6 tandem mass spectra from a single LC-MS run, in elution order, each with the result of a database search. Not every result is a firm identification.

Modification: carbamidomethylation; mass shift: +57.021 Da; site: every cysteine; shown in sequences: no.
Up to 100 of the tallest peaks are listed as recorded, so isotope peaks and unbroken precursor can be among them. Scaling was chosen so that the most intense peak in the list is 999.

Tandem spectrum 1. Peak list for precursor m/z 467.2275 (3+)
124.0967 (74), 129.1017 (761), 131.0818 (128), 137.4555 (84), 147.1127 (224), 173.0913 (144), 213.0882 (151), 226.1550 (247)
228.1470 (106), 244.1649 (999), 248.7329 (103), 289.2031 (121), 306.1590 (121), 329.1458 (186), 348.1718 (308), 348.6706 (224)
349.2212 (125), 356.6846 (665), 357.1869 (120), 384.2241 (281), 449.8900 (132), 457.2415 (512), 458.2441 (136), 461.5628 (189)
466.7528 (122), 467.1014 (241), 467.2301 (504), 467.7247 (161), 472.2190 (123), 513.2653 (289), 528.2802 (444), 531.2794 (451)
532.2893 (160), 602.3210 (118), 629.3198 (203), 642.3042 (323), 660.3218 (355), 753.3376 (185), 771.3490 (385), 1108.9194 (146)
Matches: unidentified

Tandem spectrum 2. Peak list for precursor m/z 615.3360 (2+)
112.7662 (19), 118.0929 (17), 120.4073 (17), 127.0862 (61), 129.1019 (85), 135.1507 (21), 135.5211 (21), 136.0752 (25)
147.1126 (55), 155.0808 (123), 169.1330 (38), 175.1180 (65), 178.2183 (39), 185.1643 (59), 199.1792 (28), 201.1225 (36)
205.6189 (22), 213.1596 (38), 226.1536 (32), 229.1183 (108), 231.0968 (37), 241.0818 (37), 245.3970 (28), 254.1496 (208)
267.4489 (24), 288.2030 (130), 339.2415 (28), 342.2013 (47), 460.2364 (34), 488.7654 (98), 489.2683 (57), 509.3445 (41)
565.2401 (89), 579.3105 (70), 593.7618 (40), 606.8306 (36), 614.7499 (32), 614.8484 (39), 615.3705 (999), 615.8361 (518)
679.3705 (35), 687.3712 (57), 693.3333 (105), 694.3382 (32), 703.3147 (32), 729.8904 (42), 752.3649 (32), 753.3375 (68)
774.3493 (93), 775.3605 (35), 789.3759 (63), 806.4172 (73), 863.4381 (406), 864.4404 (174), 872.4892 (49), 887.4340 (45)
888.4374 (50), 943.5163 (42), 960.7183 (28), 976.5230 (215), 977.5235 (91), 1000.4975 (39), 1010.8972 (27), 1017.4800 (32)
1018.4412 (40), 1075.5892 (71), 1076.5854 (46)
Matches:
1) GPVLGLKECTR | very high
Monoisotopic mass: 1228.6598 Da | Share of listed intensity explained: 37% | Cleavages seen: 7 of 10 | Protein match: Prosaposin (PSAP, P07602)
Assignments: a2 at 127.0862; b2 at 155.0808; y1 at 175.1180; internal VL-CO at 185.1643; internal VL at 213.1596; a3 at 226.1536; b3 at 254.1496; y8²⁺ at 488.7654; y8²⁺ M+1 at 489.2683; y4 at 565.2401; y5 at 693.3333; y5 M+1 at 694.3382; y6 at 806.4172; y7 at 863.4381; y7 M+1 at 864.4404; y8 at 976.5230; y8 M+1 at 977.5235; y9 at 1075.5892; y9 M+1 at 1076.5854

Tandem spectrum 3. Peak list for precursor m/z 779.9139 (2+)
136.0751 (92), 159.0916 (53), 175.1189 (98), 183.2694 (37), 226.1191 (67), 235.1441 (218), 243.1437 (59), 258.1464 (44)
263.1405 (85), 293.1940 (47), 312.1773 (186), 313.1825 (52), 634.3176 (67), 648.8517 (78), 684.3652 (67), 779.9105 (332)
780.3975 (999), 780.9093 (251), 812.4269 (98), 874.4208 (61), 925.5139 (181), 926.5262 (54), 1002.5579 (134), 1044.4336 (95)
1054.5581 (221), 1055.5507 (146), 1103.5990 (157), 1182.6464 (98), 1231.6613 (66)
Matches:
1) YVNKEIQN(-17.03)AVNGVK | very low
2) YVNKEIQNAVN(-17.03)GVK | very low
Assignments, assuming the first: imm. Y at 136.0751; a2 at 235.1441; internal NK at 243.1437; internal KE at 258.1464; b2 at 263.1405; b5 at 634.3176; y12²⁺ at 648.8517; y7 at 684.3652; y8 at 812.4269; y9 at 925.5139; y10 at 1054.5581; y11 at 1182.6464

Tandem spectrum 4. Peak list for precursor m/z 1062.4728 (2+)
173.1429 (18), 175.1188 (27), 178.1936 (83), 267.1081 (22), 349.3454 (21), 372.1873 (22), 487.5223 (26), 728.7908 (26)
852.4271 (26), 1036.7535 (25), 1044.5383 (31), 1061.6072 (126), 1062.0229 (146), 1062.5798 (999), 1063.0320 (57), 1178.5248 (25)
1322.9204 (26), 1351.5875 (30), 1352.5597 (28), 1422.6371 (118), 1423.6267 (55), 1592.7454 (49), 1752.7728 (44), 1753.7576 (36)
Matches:
1) GTNVCAVAN(-17.03)GGCQQLCLYR | very low
2) GTNVCAVANGGCQ(-17.03)QLCLYR | very low
Assignments, assuming the first: y1 at 175.1188; b4 at 372.1873; y6 at 852.4271; y11 at 1351.5875; y12 at 1422.6371; y14 at 1592.7454; y15 at 1752.7728

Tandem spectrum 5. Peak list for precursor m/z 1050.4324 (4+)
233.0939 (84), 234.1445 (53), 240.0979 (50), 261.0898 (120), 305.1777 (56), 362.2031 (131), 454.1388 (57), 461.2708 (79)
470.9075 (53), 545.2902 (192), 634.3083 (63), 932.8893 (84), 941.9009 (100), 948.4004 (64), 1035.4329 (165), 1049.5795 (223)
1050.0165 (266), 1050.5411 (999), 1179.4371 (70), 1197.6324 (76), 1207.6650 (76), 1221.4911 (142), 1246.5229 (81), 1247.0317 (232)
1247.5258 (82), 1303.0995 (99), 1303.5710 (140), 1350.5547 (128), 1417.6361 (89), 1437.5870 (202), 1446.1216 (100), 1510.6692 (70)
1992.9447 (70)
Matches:
1) MESEGGADDSAEEGDLLDDDDN(+0.98)EDRGDDQLELIKDDEK | very low
2) MESEGGADDSAEEGDLLDDDDNEDRGDDQLELIKDDEK with an M+1 precursor | very low
3) MESEGGADDSAEEGDLLDDDDNEDRGDDQ(+0.98)LELIKDDEK | very low
Assignments, assuming the first: a2 at 233.0939; b2 at 261.0898; y5 at 634.3083; b12 at 1179.4371; y21²⁺ at 1247.0317; y21²⁺ M+1 at 1247.5258; y22²⁺ at 1303.5710; y24²⁺ at 1417.6361; y25²⁺ at 1446.1216; y26²⁺ at 1510.6692

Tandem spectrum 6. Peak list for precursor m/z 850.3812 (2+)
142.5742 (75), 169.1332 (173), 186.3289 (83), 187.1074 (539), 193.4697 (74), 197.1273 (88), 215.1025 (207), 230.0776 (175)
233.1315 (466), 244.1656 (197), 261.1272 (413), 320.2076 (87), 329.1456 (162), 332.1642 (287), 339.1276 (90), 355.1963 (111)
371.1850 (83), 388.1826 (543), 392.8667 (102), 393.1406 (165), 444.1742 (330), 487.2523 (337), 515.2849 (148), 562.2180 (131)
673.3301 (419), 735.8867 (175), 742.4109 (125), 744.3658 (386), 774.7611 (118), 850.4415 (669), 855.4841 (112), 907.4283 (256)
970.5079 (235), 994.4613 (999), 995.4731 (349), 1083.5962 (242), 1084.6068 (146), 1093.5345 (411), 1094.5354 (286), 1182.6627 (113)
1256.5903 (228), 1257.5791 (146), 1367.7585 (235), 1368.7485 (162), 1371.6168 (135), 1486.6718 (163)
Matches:
1) DVNDYVSYAWVGD(-18.01)SK | moderate
2) DVNDYVSYAWVGDS(-18.01)K | very low
Protein match: Inositol polyphosphate 5-phosphatase K (INPP5K, Q9BT40)
Assignments, assuming the first: a2 at 187.1074; b2 at 215.1025; internal ND at 230.0776; b3 at 329.1456; y4 at 388.1826; internal NDY at 393.1406; b4 at 444.1742; y5 at 487.2523; y6 at 673.3301; y7 at 744.3658; y8 at 907.4283; y9 at 994.4613; y9 M+1 at 995.4731; y10 at 1093.5345; y10 M+1 at 1094.5354; y11 at 1256.5903; y12 at 1371.6168

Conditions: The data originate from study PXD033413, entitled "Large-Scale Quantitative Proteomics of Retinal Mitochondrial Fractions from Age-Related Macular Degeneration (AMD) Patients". Taxon: Homo sapiens. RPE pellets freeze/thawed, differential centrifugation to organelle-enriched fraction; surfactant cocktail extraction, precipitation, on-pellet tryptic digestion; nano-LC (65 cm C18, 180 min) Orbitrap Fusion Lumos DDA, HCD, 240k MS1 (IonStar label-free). Experimental condition: material: retinal pigment epithelium, organelle-enriched fraction; clinical group: no AMD (Minnesota Grading System stage 1). Digested with trypsin. These spectra were measured on Orbitrap Fusion Lumos.